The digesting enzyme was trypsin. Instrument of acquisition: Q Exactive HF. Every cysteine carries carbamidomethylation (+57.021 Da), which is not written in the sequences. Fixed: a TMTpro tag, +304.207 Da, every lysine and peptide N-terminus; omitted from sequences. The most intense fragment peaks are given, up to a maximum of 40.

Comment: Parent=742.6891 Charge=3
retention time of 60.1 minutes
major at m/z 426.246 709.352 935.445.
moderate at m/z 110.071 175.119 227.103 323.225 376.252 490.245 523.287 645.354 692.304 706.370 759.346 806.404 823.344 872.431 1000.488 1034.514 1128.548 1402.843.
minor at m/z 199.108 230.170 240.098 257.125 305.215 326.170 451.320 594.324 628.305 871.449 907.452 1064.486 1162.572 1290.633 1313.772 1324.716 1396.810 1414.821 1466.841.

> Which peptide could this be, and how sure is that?
AM[Oxidation]ADPEVQQIMSDPAM[Oxidation]R
Estimated probability: 99%

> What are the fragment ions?
* 175.119 = y1
* 199.108 = int. PE-CO
* 227.103 = int. PE
* 257.125 = int. QQ
* 305.215 = whole tag
* 326.170 = int. PEV
* 376.252 = b1
* 426.246 = y4-CH4SO
* 490.245 = y4
* 523.287 = b2
* 594.324 = b3
* 628.305 = y6-CH4SO
* 645.354 = b4-CH4SO
* 692.304 = y6
* 709.352 = b4
* 759.346 = y7-CH4SO
* 806.404 = b5
* 823.344 = y7
* 871.449 = b6-CH4SO
* 872.431 = y8-CH4SO
* 907.452 = a6
* 935.445 = b6
* 1000.488 = y9-CH4SO
* 1034.514 = b7
* 1064.486 = y9
* 1128.548 = y10-CH4SO
* 1162.572 = b8
* 1290.633 = b9

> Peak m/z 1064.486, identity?
Ion: y9. m/z: 1064.486. Corresponds to the last 9 residues (QIMSDPAMR), charge 1+.